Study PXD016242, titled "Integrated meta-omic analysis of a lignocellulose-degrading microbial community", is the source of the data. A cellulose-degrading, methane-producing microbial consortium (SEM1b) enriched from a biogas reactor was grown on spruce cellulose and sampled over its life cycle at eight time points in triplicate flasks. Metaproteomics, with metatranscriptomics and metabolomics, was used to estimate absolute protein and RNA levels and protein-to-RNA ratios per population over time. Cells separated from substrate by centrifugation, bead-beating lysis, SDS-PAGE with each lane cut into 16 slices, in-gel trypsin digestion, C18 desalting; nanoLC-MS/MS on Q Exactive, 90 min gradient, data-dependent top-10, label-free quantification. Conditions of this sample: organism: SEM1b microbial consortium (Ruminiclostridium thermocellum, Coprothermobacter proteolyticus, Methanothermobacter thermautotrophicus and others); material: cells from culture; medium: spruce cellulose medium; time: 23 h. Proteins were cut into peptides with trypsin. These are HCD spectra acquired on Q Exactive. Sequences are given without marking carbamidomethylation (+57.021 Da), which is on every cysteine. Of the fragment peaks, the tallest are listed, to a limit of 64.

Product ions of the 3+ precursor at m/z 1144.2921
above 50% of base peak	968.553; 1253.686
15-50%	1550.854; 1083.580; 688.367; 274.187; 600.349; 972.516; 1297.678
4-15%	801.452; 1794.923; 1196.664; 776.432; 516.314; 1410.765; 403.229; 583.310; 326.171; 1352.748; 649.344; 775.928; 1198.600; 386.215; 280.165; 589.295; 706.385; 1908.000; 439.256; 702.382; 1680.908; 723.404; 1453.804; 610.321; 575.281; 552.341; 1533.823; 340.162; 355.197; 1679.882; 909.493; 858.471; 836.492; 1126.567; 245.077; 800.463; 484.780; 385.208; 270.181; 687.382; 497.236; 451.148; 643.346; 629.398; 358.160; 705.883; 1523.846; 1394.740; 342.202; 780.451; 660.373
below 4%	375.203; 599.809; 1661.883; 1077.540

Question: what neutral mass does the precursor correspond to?
3429.854 Da, calculated as (m/z − 1.00728) × 3.

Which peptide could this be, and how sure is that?
VGFAQ(+0.98)ALIGNPEVLILDEPTVGLDPNQILEVR (prob. 95%)

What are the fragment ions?
245.077 internal DE, 270.181 internal VGL, 274.187 y2, 326.171 internal PEV, 340.162 internal PNQ, 342.202 internal EVL, 355.197 internal PTVG, 358.160 internal LDE, 375.203 b4, 385.208 internal AQ(+0.98)AL, 403.229 y3, 439.256 internal PEVL, 484.780 y8 2+, 516.314 y4, 552.341 internal PEVLI, 575.281 b6, 583.310 internal PTVGLD, 629.398 y5, 660.373 a7, 688.367 b7, 775.928 y14 2+, 776.432 y14 2+ 13C, 801.452 b8, 858.471 b9, 968.553 y8, 972.516 b10, 1083.580 y9, 1196.664 y10, 1198.600 b12, 1253.686 y11, 1297.678 b13, 1352.748 y12, 1410.765 b14, 1453.804 y13, 1523.846 b15, 1533.823 y14-NH3, 1550.854 y14, 1661.883 y15-H2O, 1679.882 y15, 1794.923 y16, 1908.000 y17

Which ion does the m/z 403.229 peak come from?
It is y3 at m/z 403.229: the last 3 residues (EVR), charge 1+.

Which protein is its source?
ABC transporter related protein (Cthe_2706, A3DIX6, Acetivibrio thermocellus), residues 141 to 172.